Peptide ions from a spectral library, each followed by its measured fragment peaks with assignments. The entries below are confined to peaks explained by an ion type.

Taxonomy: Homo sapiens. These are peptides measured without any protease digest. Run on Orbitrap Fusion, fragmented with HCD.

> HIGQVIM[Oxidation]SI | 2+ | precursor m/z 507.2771
84.0442; 0.04 immonium Q-NH3
86.0963; 1.00 immonium L/I
101.0708; 0.04 immonium Q
110.0712; 0.45 immonium H
132.1018; 0.27 y1
186.0873; 0.05 internal GQ
201.1236; 0.13 y2-H2O
207.0799; 0.04 internal M[Oxidation]S-CO
217.0642; 0.03 internal M[Oxidation]S-H2O
219.1341; 0.63 y2
223.1555; 0.32 a2
235.0748; 0.08 internal M[Oxidation]S
251.1504; 0.32 b2
261.1271; 0.06 internal IM[Oxidation]
285.1561; 0.06 internal GQV
290.1620; 0.04 b3-H2O
299.1719; 0.05 internal IGQ
308.1725; 0.04 b3
324.6953; 0.10 b6 2+
348.1590; 0.17 y3-H2O
366.1695; 0.33 y3
398.2133; 0.29 b7 2+
398.2406; 0.05 internal IGQV
408.2362; 0.06 a4
432.7242; 0.07 b8-H2O 2+
436.2307; 0.38 b4
441.7288; 0.17 b8 2+
475.2750; 0.11 precursor-CH4SO 2+
479.2545; 0.09 y4
498.2714; 0.51 precursor-H2O 2+
535.2994; 0.72 b5
620.3884; 0.08 a6
648.3833; 0.78 b6
731.4207; 0.07 b7-CH4SO
795.4177; 0.69 b7
864.4384; 0.10 b8-H2O
882.4493; 0.22 b8
Probability: 99%

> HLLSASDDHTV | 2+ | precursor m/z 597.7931
86.0962; 0.09 immonium L/I
110.0710; 1.00 immonium H
201.1233; 0.03 y2-H2O
223.1552; 0.60 a2
239.1136; 0.08 internal HT
251.1501; 0.64 b2
253.0929; 0.10 internal DH
338.1827; 0.10 y3-H2O
346.2235; 0.25 b3-H2O
356.1929; 0.04 y3
364.2337; 0.08 b3
471.2174; 0.04 y4
488.7279; 0.09 b9 2+
504.2938; 0.04 b5-H2O
539.2521; 0.10 b10 2+
724.3626; 0.05 b7
726.3039; 0.08 y7-H2O
744.3182; 0.06 y7
813.3370; 0.10 y8-H2O
831.3480; 0.12 y8
839.3884; 0.23 b8
926.4203; 0.14 y9-H2O
944.4323; 0.39 y9
1039.5048; 0.06 y10-H2O
1057.5208; 0.12 y10
Probability: 99%

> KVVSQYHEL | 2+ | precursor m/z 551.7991
84.0444; 0.05 immonium E-H2O
84.0808; 1.00 immonium K-NH3
86.0965; 0.22 immonium L/I
101.0710; 0.07 immonium Q
101.1075; 0.08 a1
110.0714; 0.37 immonium H
132.1020; 0.05 y1
136.0760; 0.12 immonium Y
211.1452; 0.04 b2-NH3
228.1711; 0.05 b2
243.1349; 0.08 y2-H2O
398.2046; 0.14 y3
421.7308; 0.04 b7 2+
486.2483; 0.05 b8 2+
516.2175; 0.04 internal SQYH
542.3323; 0.09 b5
543.2849; 0.04 precursor-NH3 2+
561.2705; 0.05 y4
705.3948; 0.04 b6
776.3593; 0.12 y6
875.4282; 0.28 y7
974.4944; 0.12 y8
Probability: 99%

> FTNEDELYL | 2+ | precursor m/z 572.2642
84.0448; 0.05 immonium E-H2O
86.0968; 0.49 immonium L/I
102.0555; 0.04 immonium E
120.0815; 0.14 immonium F
132.1027; 0.36 y1
136.0765; 1.00 immonium Y
216.0994; 0.03 internal TN
244.0949; 0.04 internal NE
245.0787; 0.04 internal ED
249.1255; 0.03 b2
277.1568; 0.03 y2-H2O
295.1676; 0.22 y2
359.1223; 0.04 internal NED
488.1664; 0.03 internal NEDE
492.2135; 0.04 b4
736.2832; 0.06 b6
831.3576; 0.06 b7-H2O
832.3492; 0.09 b7-NH3
849.3692; 0.29 b7
1012.4350; 0.13 b8
1013.4365; 0.13 b8 iso1
Probability: 99%